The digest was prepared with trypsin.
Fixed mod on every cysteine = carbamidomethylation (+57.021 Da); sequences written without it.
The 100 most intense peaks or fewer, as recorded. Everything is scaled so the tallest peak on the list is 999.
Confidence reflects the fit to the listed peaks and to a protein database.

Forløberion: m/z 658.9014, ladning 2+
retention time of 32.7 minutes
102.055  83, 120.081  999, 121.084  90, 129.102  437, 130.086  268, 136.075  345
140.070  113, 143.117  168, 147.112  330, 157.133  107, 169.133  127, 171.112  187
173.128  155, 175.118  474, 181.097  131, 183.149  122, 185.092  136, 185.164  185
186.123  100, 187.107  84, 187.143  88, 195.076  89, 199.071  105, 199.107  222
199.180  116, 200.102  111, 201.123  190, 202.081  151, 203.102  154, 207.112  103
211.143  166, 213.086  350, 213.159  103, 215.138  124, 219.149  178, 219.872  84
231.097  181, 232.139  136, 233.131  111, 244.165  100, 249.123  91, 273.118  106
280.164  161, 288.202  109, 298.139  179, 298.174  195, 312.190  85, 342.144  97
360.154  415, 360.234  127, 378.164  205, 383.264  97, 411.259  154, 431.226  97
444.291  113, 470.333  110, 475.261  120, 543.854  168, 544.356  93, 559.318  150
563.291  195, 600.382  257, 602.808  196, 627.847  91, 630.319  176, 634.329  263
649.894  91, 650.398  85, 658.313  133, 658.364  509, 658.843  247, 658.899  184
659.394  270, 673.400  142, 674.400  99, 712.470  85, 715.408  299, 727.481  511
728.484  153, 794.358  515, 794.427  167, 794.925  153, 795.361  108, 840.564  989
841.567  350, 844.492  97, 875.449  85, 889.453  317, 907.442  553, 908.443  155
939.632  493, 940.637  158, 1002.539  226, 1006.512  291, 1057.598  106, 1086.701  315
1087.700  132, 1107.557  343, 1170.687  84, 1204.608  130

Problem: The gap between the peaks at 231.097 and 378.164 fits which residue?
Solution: Difference 147.067, in line with phenylalanine (F) (residue mass 147.068).

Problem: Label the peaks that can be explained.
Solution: 102.055 = a1 | 120.081 = imm. F | 121.084 = imm. F M+1 | 129.102 = y1-18 | 130.086 = y1-17 | 147.112 = y1 | 203.102 = a2 | 213.086 = b2-18 | 231.097 = b2 | 360.154 = b3-18 | 378.164 = b3 | 470.333 = y4 | 543.854 = y9^2 | 544.356 = y9^2 M+1 | 649.894 = p-18^2 | 650.398 = p-18^2 M+1 | 658.899 = p^2 | 727.481 = y6 | 728.484 = y6 M+1 | 840.564 = y7 | 841.567 = y7 M+1 | 939.632 = y8 | 940.637 = y8 M+1 | 1057.598 = b9 | 1086.701 = y9 | 1087.700 = y9 M+1 | 1170.687 = b10

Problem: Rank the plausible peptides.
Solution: ETFVLTRPLIK
Estimated confidence: 0.99

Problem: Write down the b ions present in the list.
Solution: b2, b3, b9 and b10.

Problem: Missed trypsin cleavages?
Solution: Missed sites: 0.

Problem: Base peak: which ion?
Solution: Identity of m/z 120.081: imm. F - the immonium ion of phenylalanine.